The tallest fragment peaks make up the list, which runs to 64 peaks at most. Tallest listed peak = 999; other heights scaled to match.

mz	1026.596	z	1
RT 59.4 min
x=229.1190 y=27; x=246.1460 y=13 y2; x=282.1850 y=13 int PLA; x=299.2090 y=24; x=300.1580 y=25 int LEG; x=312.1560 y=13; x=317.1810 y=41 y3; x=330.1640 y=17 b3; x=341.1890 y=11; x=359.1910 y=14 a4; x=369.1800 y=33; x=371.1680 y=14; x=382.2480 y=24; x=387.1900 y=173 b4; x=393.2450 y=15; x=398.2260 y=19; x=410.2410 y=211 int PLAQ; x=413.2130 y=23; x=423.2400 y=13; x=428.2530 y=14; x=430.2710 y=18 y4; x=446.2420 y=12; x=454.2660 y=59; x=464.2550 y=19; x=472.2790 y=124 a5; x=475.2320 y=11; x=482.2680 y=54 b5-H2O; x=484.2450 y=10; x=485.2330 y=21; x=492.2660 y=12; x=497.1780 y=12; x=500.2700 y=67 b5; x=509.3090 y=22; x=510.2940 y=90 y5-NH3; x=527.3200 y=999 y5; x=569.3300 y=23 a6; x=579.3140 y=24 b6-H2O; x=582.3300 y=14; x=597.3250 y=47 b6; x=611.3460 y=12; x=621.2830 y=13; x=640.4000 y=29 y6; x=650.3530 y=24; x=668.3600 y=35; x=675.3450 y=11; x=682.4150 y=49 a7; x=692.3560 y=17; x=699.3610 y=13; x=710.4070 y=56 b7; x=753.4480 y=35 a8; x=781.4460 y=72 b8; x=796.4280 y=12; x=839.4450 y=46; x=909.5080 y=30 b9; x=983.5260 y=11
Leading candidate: SLEGIPLAQV
Estimated probability: 99%
Modified residues: none | Chemical formula: C46H79N11O15 | Intensity explained: 78% | Bond coverage: 7 of 9 | Precursor neutral mass: 1025.589 Da

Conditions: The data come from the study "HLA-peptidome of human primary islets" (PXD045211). organism=Homo sapiens. Sample details: material: pancreatic islets; clinical group: non-diabetic donor; treatment: none (untreated); extract: HLA class I-bound peptides (W6/32 immunoprecipitation). There was no protease digestion in this experiment. The instrument used was timsTOF SCP.